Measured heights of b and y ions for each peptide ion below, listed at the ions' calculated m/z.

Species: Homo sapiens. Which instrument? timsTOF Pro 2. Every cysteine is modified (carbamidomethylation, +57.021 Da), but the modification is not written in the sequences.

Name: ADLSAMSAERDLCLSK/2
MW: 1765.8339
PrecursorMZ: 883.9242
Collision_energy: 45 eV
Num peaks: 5
620.344 100 y5
1020.514 46 y8
1147.505 100 b11
1380.661 100 y12
1467.693 13 y13

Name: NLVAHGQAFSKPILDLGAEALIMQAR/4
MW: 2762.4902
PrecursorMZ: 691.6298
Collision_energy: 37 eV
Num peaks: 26
374.215 40 y3
466.255 65 y8 2+
469.746 59 b9 2+
505.255 68 y4
535.299 38 b5
592.320 32 b6
618.339 100 y5
720.379 33 b7
731.423 82 y6
791.416 43 b8
796.433 15 b15 2+
802.460 69 y7
805.950 5 y15 2+
852.975 58 b16 2+
881.486 28 b17 2+
917.005 51 b18 2+
931.503 23 y8
938.484 35 b9
981.526 38 b19 2+
1002.540 13 y9
1017.044 77 b20 2+
1025.516 15 b10
1059.562 33 y10
1073.586 26 b21 2+
1153.611 32 b11
1363.748 21 b13

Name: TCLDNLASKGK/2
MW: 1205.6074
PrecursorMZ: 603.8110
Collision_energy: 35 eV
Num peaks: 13
262.086 97 b2
375.170 55 b3
419.261 27 y4
490.197 39 b4
490.298 87 y5
603.382 56 y6
604.240 53 b5
717.324 71 b6
717.425 100 y7
788.361 60 b7
832.452 100 y8
945.536 96 y9
1105.567 61 y10

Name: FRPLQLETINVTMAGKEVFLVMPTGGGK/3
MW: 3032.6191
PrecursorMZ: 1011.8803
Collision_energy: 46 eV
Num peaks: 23
261.156 51 y3
318.177 61 y4
401.230 7 b3
516.278 60 y6
606.840 100 b10 2+
647.318 60 y7
710.387 71 y14 2+
746.387 75 y8
807.937 81 b14 2+
859.471 31 y9
965.017 42 b17 2+
1006.539 32 y10
1014.551 56 b18 2+
1025.047 33 y20 2+
1088.085 42 b19 2+
1098.631 15 b9
1105.607 34 y11
1194.161 36 b21 2+
1234.650 49 y12
1260.664 47 y24 2+
1412.790 24 b12
1614.867 29 b14
1671.889 26 b15

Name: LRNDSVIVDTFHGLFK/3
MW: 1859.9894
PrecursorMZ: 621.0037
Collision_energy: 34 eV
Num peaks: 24
293.651 100 b5 2+
294.181 19 y2
425.235 45 y7 2+
464.287 31 y4
482.748 44 y8 2+
499.262 41 b4
532.282 34 y9 2+
557.299 25 b10 2+
586.294 50 b5
601.346 65 y5
685.363 63 b6
699.362 45 b12 2+
748.414 47 y6
784.415 41 b14 2+
798.447 72 b7
849.462 28 y7
857.949 60 b15 2+
897.515 31 b8
964.489 14 y8
1012.542 24 b9
1063.557 26 y9
1113.590 5 b10
1176.641 21 y10
1362.742 24 y12

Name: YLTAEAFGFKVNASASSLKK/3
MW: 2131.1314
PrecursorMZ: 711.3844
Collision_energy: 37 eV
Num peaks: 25
277.155 48 b2
378.202 32 b3
396.235 29 y8 2+
449.239 54 b4
562.356 28 y5
566.838 45 y11 2+
633.393 100 y6
640.372 42 y12 2+
649.319 40 b6
668.883 89 y13 2+
720.425 27 y7
742.417 56 y14 2+
750.380 13 b14 2+
777.936 20 y15 2+
791.462 56 y8
842.457 34 y16 2+
877.975 37 y17 2+
905.505 27 y9
928.499 98 y18 2+
929.473 54 b18 2+
985.041 39 y19 2+
1000.477 24 b9
1004.573 41 y10
1132.668 23 y11
1336.758 35 y13

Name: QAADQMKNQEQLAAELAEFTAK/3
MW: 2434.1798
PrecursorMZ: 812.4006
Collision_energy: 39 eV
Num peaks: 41
200.103 8 b2
271.140 30 b3
319.198 18 y3
386.167 22 b4
390.219 62 y7 2+
444.206 33 b8 2+
466.266 21 y4
508.235 63 b9 2+
514.226 28 b5
572.756 69 b10 2+
595.309 45 y5
636.786 78 b11 2+
645.266 54 b6
646.348 29 y12 2+
666.346 100 y6
693.328 33 b12 2+
710.870 28 y13 2+
728.846 40 b13 2+
764.365 28 b14 2+
773.361 50 b7
779.430 42 y7
828.886 27 b15 2+
887.404 18 b8
895.968 35 y16 2+
908.472 90 y8
920.947 34 b17 2+
961.488 32 y17 2+
979.509 76 y9
1015.463 14 b9
1025.517 24 y18 2+
1050.547 83 y10
1083.031 37 y19 2+
1109.526 25 b20 2+
1118.549 24 y20 2+
1144.505 18 b10
1145.044 22 b21 2+
1154.068 70 y21 2+
1163.631 63 y11
1272.564 34 b11
1291.689 16 y12
1385.648 15 b12

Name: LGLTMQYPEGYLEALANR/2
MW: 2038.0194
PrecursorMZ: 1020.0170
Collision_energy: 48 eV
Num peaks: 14
360.199 62 y3
516.285 39 b5
544.320 100 y5
644.344 39 b6
673.363 21 y6
786.447 23 y7
807.407 31 b7
1006.532 58 y9
1033.502 55 b9
1232.627 95 y11
1366.671 43 b12
1395.690 19 y12
1523.749 21 y13
1654.789 9 y14